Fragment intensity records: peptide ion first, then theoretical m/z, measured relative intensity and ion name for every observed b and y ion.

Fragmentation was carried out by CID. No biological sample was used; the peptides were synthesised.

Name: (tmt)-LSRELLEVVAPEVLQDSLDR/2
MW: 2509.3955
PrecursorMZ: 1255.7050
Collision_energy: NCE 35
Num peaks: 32
430.2863 18 b2
490.2620 100 y4
586.3874 18 b3
605.2889 6 y5
670.4109 12 b10++
715.4300 12 b4
733.3475 12 y6
828.5141 6 b5
832.9929 12 b13++
846.4316 6 y7
941.5981 18 b6
945.5000 47 y8
1011.0776 12 b16++
1054.5936 18 b17++
1070.6407 71 b7
1084.5815 24 y19++
1111.1357 12 b18++
1168.6492 88 b19++
1169.7091 88 b8
1171.5953 53 y10
1242.6324 18 y11
1268.7776 35 b9
1339.8147 47 b10
1341.7009 47 y12
1440.7693 65 y13
1565.9100 35 b12
1569.8119 12 y14
1664.9784 12 b13
1682.8960 12 y15
1795.9800 12 y16
1906.1211 6 b15
1925.0226 12 y17

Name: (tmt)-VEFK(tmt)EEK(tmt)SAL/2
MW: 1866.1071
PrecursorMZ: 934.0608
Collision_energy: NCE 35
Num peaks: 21
329.2386 15 b1
458.2812 31 b2
546.3287 7 b5++
605.3496 13 b3
610.8500 10 b6++
631.8896 6 y7++
647.4290 63 y4
705.4238 79 y8++
769.9451 27 y9++
776.4716 69 y5
789.4789 89 b7++
832.9949 92 b8++
868.5135 100 b9++
905.5141 28 y6
962.6075 32 b4
1091.6501 58 b5
1220.6927 69 b6
1262.7720 24 y7
1409.8405 38 y8
1538.8831 41 y9
1577.9506 3 b7

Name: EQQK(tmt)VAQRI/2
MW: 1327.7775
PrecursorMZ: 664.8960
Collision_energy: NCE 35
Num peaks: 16
288.2030 2 y2
416.2616 5 y3
457.2689 2 b6++
472.3161 4 y6++
487.2987 9 y4
521.2982 1 b7++
536.3455 7 y7++
586.3671 14 y5
599.3487 100 b8++
600.3747 88 y8++
743.4249 10 b4
842.4933 17 b5
913.5305 12 b6
943.6250 4 y6
1041.5890 7 b7
1071.6836 3 y7

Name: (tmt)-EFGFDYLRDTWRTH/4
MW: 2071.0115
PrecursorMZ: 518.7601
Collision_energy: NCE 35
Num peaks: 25
156.0768 2 y1
300.1561 1 y4++
350.6799 16 y5++
359.2128 7 b1
413.2256 5 y3
416.5475 31 y9+++
454.8898 20 y10+++
486.2439 5 y7++
503.9126 14 y11+++
506.2812 9 b2
542.7859 23 y8++
563.3027 53 b3
599.3049 3 y4
605.9720 6 b12+++
624.3176 53 y9++
629.3269 2 b8++
639.6546 11 b13+++
681.8311 100 y10++
686.8404 40 b9++
700.3525 2 y5
710.3711 10 b4
737.3642 3 b10++
755.3653 12 y11++
783.8760 4 y12++
825.3980 13 b5

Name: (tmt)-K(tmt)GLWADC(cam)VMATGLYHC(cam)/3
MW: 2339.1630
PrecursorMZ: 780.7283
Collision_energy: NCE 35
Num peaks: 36
316.1074 14 y2
322.7284 2 b2++
379.2704 5 b3++
472.3101 8 b4++
479.1707 7 y3
507.8287 8 b5++
565.3422 69 b6++
587.4281 3 b1
592.2548 3 y4
606.2540 2 y10++
645.3575 22 b7++
649.2762 14 y5
694.8917 50 b8++
699.2859 2 y12++
750.3239 19 y6
757.5336 5 b3
760.4119 49 b9++
795.9305 39 b10++
821.3610 9 y7
846.4543 24 b11++
848.8677 3 y14++
874.9650 79 b12++
877.3784 1 y15++
931.5071 100 b13++
943.6129 4 b4
952.4016 12 y8
1013.0388 75 b14++
1014.6501 4 b5
1051.4700 5 y9
1081.5682 5 b15++
1129.6770 5 b6
1211.5006 10 y10
1326.5276 3 y11
1388.7761 2 b8
1397.5647 1 y12
1519.8165 1 b9

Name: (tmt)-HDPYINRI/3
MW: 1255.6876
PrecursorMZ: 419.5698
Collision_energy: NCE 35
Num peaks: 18
184.1182 3 b1++
241.6317 22 b2++
258.1686 3 y4++
290.1581 15 b3++
339.7003 3 y5++
367.2291 19 b1
371.6897 31 b4++
388.2267 100 y6++
402.2459 31 y3
428.2318 3 b5++
445.7402 7 y7++
482.2561 57 b2
485.2532 4 b6++
515.3300 61 y4
579.3088 13 b3
678.3933 9 y5
742.3721 8 b4
775.4461 13 y6

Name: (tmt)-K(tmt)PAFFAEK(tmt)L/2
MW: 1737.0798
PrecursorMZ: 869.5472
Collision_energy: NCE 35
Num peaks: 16
489.3598 15 y2
560.8496 4 b6++
587.4281 64 b1
618.4024 5 y3
625.3709 4 b7++
689.4395 7 y4
755.5180 4 b3
803.9998 37 b8++
836.5079 7 y5
902.5864 5 b4
983.5764 5 y6
1049.6548 5 b5
1054.6134 2 y7
1120.6919 5 b6
1151.6663 100 y8
1249.7345 13 b7

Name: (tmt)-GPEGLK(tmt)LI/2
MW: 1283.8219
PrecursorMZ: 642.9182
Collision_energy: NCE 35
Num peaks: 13
287.1917 26 b1
384.2444 3 b2
499.8260 6 y7++
513.2870 67 b3
520.8289 97 b6++
570.3085 13 b4
577.3709 100 b7++
602.4438 25 y3
683.3926 15 b5
715.5280 7 y4
772.5494 70 y5
901.5920 4 y6
998.6448 45 y7

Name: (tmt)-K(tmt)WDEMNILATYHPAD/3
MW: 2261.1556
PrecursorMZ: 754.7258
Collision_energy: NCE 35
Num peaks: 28
302.1347 29 y3
439.1936 4 y4
444.2165 4 y8++
444.7708 29 b3++
509.2921 12 b4++
574.8124 14 b5++
587.4281 9 b1
602.2569 5 y5
623.3002 2 y11++
631.8338 43 b6++
688.3759 100 b7++
703.3046 9 y6
745.3350 12 y13++
774.3417 7 y7
780.4365 79 b9++
830.9603 75 b10++
887.4258 9 y8
888.5344 12 b3
912.4919 36 b11++
981.0214 88 b12++
1000.5098 2 y9
1017.5770 4 b4
1114.5527 2 y10
1148.6174 2 b5
1374.6359 5 y12
1375.7444 5 b7
1488.8285 2 b8
1823.9766 2 b11

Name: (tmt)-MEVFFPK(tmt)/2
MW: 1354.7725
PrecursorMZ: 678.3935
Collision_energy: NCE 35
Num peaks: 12
361.2107 14 b1
376.2757 18 y1
473.3285 100 y2
490.2533 53 b2
589.3217 38 b3
620.3969 33 y3
736.3901 42 b4
767.4653 38 y4
866.5338 27 y5
883.4586 53 b5
980.5113 5 b6
995.5764 14 y6

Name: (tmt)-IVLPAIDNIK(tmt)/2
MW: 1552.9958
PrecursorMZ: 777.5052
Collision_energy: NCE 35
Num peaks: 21
343.2543 35 b1
376.2757 17 y1
442.3227 70 b2
489.3598 6 y2
500.3055 4 y7++
555.4067 100 b3
556.8475 12 y8++
603.4027 60 y3
606.3817 2 y9++
652.4595 2 b4
718.4297 11 y4
723.4966 7 b5
831.5137 4 y5
836.5807 6 b6
902.5508 3 y6
951.6076 24 b7
999.6036 82 y7
1065.6505 2 b8
1112.6876 14 y8
1178.7346 3 b9
1211.7561 10 y9

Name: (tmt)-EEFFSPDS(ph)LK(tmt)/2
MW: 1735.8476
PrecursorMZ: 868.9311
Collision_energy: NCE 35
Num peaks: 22
359.2128 20 b1
376.2757 100 y1
434.7226 7 y5++
478.2386 4 y6++
488.2554 27 b2
489.3598 57 y2
551.7728 4 y7++
625.3070 9 y8++
635.3238 26 b3
656.3582 39 y3
689.8283 10 y9++
771.3851 87 y4
782.3922 61 b4
869.4243 7 b5
955.4699 13 y6
966.4770 18 b6
1081.5039 63 b7
1102.5383 17 y7
1248.5023 8 b8
1249.6067 14 y8
1361.5864 9 b9
1378.6493 9 y9